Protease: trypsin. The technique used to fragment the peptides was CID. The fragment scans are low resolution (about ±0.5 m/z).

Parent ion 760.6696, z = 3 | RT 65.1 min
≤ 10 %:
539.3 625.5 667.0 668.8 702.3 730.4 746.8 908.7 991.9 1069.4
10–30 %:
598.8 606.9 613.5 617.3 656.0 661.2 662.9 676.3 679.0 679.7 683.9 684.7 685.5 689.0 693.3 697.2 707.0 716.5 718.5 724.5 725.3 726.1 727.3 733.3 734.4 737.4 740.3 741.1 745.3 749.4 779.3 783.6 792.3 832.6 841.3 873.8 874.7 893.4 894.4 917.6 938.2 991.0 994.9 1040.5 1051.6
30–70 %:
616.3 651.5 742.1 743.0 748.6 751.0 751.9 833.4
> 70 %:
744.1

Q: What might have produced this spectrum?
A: EAVFSYADDAC[Carbamidomethyl]SANYPLMQK
Assignment confidence: 99%

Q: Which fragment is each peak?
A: 616.3 y5 | 617.3 y5 M+1 | 697.2 b6 | 779.3 y6 | 893.4 y7 | 894.4 y7 M+1 | 917.6 y16^2+ | 938.2 b17^2+ | 991.0 y17^2+ | 1040.5 y18^2+ | 1051.6 y9 | 1069.4 b10

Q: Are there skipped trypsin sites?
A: There are none.

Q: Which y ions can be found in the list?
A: y5, y6, y7, y9, y16, y17 and y18.

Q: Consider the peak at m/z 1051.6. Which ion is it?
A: The peak at m/z 1051.6 comes from y9, that is, the last 9 residues (SANYPLMQK), charge 1+.

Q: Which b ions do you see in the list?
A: b6, b10 and b17.